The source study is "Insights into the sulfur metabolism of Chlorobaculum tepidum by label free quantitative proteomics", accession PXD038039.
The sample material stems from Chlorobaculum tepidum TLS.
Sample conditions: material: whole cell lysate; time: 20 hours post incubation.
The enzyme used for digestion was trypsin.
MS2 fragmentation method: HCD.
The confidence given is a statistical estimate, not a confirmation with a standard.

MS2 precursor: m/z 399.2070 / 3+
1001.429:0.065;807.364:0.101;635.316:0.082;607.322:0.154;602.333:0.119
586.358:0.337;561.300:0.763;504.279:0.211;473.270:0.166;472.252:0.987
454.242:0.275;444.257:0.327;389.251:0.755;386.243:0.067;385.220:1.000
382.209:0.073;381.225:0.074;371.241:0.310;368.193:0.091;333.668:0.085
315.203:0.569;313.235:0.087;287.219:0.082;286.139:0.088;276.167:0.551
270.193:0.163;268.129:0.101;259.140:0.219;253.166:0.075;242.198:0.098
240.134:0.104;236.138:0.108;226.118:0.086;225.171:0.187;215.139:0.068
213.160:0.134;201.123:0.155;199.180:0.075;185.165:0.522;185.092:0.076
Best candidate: RIDSYGDITR
Chance of being right: 0.99
Molecular formula: C50H82N16O18; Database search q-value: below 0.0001; Protein's organism: Chlorobaculum tepidum; Observed mass: 1194.599 Da; Residues the ladder does not order: R1-I2, T9-R10
Peak annotations: b_3 (385.220); b_4 (472.252); y_5 (561.300); y_3 (389.251); y_2 (276.167); a_4 (444.257); y_3-H2O (371.241); b_4-H2O (454.242); y_2-NH3 (259.140); y_4 (504.279); b_2 (270.193); a_5 (607.322); b_7 (807.364); a_2 (242.198); b_3-NH3 (368.193); int. GDI (286.139); b_5 (635.316); b_2-NH3 (253.166); int. IT (215.139)
Likely interfering peptide: VIISAPAK [z=2] - b_2 (213.160); y_3 (315.203); y_4 (386.243); y_5 (473.270); y_6 (586.358)